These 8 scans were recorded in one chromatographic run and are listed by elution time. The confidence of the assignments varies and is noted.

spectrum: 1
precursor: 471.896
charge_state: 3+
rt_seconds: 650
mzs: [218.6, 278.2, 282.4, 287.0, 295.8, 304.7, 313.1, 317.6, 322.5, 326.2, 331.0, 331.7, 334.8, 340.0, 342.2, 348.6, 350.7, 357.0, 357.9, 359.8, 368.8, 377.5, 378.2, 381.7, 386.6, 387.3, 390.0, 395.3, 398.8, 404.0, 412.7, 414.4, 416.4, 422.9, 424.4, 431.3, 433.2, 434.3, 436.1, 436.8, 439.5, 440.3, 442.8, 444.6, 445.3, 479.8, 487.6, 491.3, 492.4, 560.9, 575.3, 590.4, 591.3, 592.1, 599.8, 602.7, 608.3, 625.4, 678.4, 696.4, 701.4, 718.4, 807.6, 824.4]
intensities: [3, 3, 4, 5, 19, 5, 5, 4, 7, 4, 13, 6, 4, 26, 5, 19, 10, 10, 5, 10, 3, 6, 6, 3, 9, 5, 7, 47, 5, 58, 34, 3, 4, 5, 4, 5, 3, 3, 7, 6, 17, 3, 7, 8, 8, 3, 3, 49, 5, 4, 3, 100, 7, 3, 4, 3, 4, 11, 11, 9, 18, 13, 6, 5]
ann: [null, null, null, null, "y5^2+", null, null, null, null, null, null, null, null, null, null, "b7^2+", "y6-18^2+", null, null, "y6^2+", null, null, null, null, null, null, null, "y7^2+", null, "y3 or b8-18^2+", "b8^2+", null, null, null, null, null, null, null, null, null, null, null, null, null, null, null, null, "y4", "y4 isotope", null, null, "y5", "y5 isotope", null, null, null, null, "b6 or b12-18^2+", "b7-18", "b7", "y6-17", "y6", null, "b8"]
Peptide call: SQHTGNAQVSQT[Formyl]K
Confidence: 65%
Close rivals: SQHTGNAQVS[Formyl]QTK, probability 20%
Localization is not certain.

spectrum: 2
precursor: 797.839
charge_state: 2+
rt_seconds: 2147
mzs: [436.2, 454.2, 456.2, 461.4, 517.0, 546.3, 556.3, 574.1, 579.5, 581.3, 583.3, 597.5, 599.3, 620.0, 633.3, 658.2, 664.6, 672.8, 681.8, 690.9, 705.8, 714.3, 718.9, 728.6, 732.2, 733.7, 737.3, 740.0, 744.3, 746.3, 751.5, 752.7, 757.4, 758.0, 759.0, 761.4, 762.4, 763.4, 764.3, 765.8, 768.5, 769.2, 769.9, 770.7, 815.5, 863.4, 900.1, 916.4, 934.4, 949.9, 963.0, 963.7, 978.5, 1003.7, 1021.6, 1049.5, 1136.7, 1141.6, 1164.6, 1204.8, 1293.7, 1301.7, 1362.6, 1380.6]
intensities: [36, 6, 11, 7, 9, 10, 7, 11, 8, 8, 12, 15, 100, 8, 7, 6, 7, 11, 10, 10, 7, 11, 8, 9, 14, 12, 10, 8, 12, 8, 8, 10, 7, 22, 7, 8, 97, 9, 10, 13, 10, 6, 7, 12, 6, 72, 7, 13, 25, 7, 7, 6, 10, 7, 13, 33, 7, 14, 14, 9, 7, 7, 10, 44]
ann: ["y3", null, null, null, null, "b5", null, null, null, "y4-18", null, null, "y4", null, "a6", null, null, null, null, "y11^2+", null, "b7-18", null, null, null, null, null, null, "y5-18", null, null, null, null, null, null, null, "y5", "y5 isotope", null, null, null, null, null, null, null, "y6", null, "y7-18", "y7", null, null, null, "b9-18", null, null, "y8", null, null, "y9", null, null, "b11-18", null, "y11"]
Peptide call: LTSEDS[Formyl]ATYYC[Carbamidomethyl]TR
Confidence: 65%
Close rivals: LTS[Formyl]EDSATYYC[Carbamidomethyl]TR, probability 20%
Localization is not certain.

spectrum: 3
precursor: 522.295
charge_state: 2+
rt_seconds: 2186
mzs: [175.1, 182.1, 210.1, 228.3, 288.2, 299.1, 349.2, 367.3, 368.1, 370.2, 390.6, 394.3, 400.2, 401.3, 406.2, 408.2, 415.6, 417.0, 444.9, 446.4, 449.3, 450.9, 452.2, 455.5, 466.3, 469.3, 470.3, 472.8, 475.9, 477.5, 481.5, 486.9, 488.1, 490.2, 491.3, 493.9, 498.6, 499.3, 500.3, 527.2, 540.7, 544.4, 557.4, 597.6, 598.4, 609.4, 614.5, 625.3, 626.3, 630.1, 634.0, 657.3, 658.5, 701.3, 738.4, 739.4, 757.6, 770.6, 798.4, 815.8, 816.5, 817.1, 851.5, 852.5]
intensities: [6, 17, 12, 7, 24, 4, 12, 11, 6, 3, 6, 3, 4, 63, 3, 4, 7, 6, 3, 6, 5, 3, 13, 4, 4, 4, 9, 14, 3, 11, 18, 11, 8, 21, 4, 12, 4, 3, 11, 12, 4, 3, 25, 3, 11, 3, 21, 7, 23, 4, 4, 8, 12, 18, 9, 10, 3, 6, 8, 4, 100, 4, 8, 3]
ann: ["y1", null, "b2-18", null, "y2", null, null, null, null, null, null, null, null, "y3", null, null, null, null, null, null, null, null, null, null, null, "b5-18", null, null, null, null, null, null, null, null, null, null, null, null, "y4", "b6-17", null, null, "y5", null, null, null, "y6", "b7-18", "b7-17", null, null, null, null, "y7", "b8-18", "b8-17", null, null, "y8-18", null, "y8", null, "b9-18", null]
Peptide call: QVS[Formyl]SGGVLLR
Confidence: 85%
Close rivals: none
Mods: formylation on S3

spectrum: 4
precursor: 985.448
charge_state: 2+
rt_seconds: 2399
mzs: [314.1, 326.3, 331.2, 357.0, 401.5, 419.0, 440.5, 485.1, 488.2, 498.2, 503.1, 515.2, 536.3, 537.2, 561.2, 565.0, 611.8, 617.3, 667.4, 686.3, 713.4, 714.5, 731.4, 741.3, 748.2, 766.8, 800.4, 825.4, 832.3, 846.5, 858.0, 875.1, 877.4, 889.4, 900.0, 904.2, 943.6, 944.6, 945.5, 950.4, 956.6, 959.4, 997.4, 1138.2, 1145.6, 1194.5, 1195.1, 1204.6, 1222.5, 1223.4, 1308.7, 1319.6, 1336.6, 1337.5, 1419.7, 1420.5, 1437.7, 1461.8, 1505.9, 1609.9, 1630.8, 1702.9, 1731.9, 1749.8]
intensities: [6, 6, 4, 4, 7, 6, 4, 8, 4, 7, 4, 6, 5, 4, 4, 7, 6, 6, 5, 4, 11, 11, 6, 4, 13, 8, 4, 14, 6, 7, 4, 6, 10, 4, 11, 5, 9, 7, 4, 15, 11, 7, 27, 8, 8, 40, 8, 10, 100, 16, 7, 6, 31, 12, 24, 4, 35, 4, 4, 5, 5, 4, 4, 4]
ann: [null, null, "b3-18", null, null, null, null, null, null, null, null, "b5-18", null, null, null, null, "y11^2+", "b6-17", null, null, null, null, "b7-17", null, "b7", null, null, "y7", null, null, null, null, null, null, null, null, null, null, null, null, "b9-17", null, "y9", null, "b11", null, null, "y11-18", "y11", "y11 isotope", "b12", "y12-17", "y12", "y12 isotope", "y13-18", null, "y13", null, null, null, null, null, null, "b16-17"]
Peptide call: FNSAITNPQGDYNT[Formyl]NTGK
Confidence: 25%
Close rivals: FNSAITNPQGDYNTNT[Formyl]GK, probability 15%
Localization is not certain.

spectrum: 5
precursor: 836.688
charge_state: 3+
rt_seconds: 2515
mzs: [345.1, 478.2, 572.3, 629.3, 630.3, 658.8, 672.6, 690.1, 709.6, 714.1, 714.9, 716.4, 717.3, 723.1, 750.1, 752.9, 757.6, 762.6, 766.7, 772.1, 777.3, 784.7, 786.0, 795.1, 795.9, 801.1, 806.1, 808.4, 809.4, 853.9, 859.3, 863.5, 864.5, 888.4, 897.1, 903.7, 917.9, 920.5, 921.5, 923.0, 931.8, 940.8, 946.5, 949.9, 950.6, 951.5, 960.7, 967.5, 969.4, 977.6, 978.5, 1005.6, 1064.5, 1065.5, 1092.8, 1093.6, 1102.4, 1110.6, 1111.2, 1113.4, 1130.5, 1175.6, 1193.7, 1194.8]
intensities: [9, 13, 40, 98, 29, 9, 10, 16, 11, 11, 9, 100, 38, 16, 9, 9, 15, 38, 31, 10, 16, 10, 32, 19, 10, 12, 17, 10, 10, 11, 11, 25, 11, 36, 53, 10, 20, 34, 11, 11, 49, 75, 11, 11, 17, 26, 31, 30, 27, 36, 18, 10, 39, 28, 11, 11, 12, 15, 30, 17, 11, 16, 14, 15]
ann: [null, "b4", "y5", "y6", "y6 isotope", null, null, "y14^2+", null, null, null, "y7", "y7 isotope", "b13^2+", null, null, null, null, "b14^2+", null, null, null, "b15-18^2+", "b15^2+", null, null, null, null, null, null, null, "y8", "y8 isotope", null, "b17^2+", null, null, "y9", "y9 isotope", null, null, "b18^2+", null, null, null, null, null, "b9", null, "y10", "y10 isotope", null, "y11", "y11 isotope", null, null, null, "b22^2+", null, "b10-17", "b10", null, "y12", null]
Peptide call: QDHPS[Formyl]SMGVYGQESGGFSGPGENR
Confidence: 40%
Close rivals: QDHPSS[Formyl]MGVYGQESGGFSGPGENR, probability 40%
Localization is not certain.

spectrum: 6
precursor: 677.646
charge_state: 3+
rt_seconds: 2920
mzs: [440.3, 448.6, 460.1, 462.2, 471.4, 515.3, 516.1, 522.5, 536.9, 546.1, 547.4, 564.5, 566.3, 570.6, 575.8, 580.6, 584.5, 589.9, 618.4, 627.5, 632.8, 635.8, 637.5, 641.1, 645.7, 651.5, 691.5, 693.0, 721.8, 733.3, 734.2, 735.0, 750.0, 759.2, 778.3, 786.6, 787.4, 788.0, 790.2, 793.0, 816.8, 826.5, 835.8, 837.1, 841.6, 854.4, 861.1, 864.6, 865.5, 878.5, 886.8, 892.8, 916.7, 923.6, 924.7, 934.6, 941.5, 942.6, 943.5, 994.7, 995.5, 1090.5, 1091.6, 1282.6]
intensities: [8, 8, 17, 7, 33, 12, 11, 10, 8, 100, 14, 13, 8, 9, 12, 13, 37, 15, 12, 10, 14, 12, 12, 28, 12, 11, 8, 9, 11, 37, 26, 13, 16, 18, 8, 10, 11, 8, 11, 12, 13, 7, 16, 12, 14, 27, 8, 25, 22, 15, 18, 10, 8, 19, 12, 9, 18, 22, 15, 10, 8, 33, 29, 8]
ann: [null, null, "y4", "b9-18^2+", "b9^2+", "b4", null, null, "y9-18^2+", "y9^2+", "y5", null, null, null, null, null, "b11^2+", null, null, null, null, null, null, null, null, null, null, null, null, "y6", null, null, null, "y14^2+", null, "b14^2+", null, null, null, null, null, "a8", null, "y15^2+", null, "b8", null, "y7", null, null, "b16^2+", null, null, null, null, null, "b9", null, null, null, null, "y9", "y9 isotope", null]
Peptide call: DNT[Formyl]RPGANSPEMWSEAIK
Confidence: 60%
Close rivals: [Formyl]-DNTRPGANSPEMWSEAIK, probability 25%
Localization is not certain.

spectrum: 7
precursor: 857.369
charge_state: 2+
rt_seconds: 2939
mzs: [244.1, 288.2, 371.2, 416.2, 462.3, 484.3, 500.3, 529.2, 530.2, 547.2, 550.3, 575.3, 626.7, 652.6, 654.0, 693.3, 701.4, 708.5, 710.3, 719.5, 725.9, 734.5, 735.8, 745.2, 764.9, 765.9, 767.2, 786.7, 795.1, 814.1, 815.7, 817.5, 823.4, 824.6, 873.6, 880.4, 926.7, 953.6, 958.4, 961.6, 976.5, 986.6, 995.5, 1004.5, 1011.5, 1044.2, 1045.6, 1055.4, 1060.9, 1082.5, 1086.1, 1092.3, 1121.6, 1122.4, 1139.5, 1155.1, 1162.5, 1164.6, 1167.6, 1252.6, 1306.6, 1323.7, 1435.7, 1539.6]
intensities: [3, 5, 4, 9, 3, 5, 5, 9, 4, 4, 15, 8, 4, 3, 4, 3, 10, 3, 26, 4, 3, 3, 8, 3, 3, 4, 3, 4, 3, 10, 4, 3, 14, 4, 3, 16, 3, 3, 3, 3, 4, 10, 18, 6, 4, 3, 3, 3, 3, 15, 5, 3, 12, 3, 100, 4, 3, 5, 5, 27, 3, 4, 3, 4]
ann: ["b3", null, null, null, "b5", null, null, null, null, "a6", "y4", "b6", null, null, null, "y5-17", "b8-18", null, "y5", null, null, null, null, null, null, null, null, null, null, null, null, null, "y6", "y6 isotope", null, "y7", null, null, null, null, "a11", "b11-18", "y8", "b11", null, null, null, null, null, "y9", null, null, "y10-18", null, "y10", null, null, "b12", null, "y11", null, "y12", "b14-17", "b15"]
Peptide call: GS[Formyl]AFAIGSDGLC[Carbamidomethyl]C[Carbamidomethyl]QSR
Confidence: 70%
Close rivals: [Formyl]-GSAFAIGSDGLC[Carbamidomethyl]C[Carbamidomethyl]QSR, probability 20%
Localization is not certain.

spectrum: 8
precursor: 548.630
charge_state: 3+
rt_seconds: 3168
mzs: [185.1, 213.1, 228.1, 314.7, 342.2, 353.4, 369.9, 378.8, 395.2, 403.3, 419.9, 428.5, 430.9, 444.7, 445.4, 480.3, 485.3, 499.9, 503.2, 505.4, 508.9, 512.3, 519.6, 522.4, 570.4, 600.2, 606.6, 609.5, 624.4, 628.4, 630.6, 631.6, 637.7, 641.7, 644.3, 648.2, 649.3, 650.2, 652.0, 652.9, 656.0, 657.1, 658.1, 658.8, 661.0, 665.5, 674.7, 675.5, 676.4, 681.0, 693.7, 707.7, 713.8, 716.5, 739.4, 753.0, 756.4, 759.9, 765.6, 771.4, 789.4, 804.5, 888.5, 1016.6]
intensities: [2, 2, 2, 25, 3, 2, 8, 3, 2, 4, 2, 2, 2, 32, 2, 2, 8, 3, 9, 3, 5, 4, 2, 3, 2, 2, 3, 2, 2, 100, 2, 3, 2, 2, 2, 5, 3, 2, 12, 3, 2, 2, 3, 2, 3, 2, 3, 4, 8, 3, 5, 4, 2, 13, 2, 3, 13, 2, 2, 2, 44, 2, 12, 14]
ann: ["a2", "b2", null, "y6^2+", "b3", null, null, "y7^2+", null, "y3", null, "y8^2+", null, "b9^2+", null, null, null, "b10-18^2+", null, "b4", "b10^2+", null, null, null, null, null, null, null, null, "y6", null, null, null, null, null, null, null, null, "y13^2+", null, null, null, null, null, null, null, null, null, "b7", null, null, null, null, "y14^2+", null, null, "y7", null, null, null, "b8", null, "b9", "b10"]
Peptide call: LVEYGGGLVQPGAS[Formyl]LR
Confidence: 75%
Close rivals: none

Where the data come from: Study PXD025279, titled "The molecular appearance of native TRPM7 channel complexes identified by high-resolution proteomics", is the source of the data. Enzymatic digestion was performed using trypsin. The measurements were made on LTQ Orbitrap Elite. Fragments were measured at unit resolution, so match them within 0.5 m/z.